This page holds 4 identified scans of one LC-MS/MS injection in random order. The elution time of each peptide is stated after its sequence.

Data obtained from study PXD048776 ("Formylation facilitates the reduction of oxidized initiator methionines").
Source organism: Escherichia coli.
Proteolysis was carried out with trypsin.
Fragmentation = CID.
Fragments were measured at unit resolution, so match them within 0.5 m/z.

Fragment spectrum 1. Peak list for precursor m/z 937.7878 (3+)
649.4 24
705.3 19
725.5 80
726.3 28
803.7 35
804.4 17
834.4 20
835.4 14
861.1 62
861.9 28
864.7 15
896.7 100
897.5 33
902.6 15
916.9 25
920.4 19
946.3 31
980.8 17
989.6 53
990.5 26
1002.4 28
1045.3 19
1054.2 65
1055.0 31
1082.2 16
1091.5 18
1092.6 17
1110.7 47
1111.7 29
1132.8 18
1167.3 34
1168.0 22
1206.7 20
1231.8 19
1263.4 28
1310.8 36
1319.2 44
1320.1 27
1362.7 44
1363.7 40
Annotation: 649.4 [y5] | 705.3 [b6] | 725.5 [y12(2+)] | 803.7 [y13(2+)] | 834.4 [b7] | 861.1 [y14(2+)] | 896.7 [y15(2+)] | 946.3 [y16(2+)] | 989.6 [y17(2+)] | 1002.4 [b9-H2O] | 1054.2 [y18(2+)] | 1082.2 [b19(2+)] | 1091.5 [b10] | 1110.7 [y19(2+)] | 1132.8 [b20(2+)] | 1167.3 [y20(2+)] | 1231.8 [y21(2+)] | 1319.2 [b23(2+)] | 1362.7 [b12] | 1363.7 [b12 iso1]
Candidates:
1) DYAELLESVADRPDAEM[Oxidation]LQTM[Oxidation]LLR, probability 99%
Elution time: 97.7 minutes

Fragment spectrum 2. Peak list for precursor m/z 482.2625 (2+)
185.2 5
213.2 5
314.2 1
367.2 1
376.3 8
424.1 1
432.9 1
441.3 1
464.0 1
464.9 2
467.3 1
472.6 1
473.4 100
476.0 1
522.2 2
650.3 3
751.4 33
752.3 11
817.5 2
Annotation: 185.2 [a2] | 213.2 [b2] | 314.2 [b3] | 376.3 [y6(2+)] | 473.4 [p-H2O(2+)] | 522.2 [y4] | 650.3 [y5] | 751.4 [y6] | 752.3 [y6 iso1]
Candidates:
1) VLTQEM[Oxidation]VK, probability 99%
Elution time: 23.9 minutes

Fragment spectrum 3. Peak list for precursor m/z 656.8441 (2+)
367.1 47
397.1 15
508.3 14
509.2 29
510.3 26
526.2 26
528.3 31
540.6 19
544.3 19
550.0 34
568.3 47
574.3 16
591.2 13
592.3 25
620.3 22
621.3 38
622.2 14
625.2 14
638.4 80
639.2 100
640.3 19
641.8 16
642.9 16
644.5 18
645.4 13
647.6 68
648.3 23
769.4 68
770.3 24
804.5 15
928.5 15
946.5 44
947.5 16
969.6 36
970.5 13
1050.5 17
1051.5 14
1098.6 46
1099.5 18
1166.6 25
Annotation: 367.1 [y3] | 509.2 [y5] | 526.2 [b5-H2O] | 544.3 [b5] | 550.0 [y10(2+)] | 647.6 [p-H2O(2+)] | 769.4 [y7] | 770.3 [y7 iso1] | 804.5 [b7] | 928.5 [b9-H2O] | 946.5 [b9] | 947.5 [b9 iso1] | 969.6 [y9] | 970.5 [y9 iso1] | 1098.6 [y10] | 1099.5 [y10 iso1] | 1166.6 [b11]
Candidates:
1) TLESILM[Oxidation]AAGYK, probability 99%
Elution time: 85.4 minutes

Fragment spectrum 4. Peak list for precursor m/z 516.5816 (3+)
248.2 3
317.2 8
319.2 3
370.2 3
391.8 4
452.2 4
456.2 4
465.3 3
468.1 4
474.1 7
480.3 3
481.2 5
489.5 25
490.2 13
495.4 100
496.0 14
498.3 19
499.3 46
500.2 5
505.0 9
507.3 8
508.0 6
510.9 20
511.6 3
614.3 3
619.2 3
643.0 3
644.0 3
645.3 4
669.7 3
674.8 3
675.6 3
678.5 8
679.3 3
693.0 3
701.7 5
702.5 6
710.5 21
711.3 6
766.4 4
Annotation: 391.8 [b7(2+)] | 452.2 [y7(2+)] | 465.3 [b8(2+)] | 490.2 [y4] | 510.9 [p-H2O(3+)] | 619.2 [y5] | 645.3 [b6] | 674.8 [y11(2+)] | 710.5 [y12(2+)] | 766.4 [y6]
Candidates:
1) KANM[Oxidation]LAHM[Oxidation]ETQNK, probability 99%
Elution time: 15.9 minutes